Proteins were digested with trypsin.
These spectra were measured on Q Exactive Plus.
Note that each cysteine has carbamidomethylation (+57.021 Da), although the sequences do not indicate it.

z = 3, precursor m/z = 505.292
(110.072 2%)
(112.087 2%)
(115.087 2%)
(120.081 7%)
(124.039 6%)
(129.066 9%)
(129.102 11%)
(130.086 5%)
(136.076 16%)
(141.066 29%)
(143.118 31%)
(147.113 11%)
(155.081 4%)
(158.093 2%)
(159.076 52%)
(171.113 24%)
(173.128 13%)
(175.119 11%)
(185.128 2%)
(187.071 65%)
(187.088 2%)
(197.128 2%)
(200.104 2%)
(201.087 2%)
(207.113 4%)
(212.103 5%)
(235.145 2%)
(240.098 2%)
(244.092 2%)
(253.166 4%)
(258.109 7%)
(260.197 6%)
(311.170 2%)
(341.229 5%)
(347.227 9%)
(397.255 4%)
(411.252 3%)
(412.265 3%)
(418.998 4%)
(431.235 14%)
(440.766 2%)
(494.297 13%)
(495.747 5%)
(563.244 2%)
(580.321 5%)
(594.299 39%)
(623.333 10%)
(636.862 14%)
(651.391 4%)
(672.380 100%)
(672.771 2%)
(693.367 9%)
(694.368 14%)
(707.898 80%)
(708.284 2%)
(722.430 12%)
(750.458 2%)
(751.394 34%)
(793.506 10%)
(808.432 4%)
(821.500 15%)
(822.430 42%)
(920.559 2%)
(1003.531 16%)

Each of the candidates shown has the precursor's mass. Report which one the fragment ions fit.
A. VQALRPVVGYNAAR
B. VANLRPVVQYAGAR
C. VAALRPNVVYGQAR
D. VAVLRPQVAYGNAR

Candidate C.

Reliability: confident, 99%
Marked peaks: [(175.119, "y1"), (431.235, "y4"), (594.299, "y5"), (693.367, "y6"), (1003.531, "y9"), (580.321, "y10++"), (636.862, "y11++"), (672.380, "y12++"), (707.898, "y13++"), (171.113, "b2"), (722.430, "b7"), (821.500, "b8"), (411.252, "b8++"), (920.559, "b9"), (158.093, "y1-NH3"), (143.118, "a2"), (793.506, "a8"), (185.128, "AL internal"), (200.104, "QA internal"), (212.103, "PN internal"), (311.170, "PNV internal"), (341.229, "ALR internal"), (412.265, "AALR internal"), (112.087, "imm R-NH3"), (136.076, "imm Y")]